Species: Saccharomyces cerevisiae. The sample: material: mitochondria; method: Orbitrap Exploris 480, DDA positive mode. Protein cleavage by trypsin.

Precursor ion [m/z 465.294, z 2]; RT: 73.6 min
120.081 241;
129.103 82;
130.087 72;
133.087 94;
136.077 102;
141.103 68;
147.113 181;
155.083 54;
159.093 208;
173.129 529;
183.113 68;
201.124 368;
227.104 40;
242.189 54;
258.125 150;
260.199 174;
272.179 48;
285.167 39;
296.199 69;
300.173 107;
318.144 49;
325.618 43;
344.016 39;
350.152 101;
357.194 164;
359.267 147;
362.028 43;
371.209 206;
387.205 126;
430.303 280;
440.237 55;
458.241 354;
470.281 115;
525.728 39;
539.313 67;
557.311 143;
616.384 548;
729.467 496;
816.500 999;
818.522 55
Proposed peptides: {"ISLWAVLK": "99%"}
Elemental formula: C46H76N10O10; Theoretical neutral mass: 928.5746 Da; Cleavages seen: 7 of 7; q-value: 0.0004; From protein: Oxysterol-binding protein homolog 2 (OSH2, Q12451); Protein positions: 896-903; Measured neutral mass: 928.573 Da; Residues whose order the peaks leave open: none
Labelled peaks: y1 +K 147.113 | y2 +L 260.199 | y3 +V 359.267 | y4 +A 430.303 | y5 +W 616.384 | y6 +L 729.467 | y7 +S 816.500 | b2 +IS 201.124 | y1-H2O 129.103 | y1-NH3 130.087 | y2-H2O 242.189 | b2-H2O 183.113 | b3-H2O 296.199 | a2 173.129 | internal-WA 258.125 | internal-LW-CO 272.179 | internal-LW 300.173 | internal-WAV 357.194 | internal-LWA 371.209 | internal-SLW 387.205 | internal-SLWA 458.241 | internal-LWAV 470.281 | Imm-W 159.093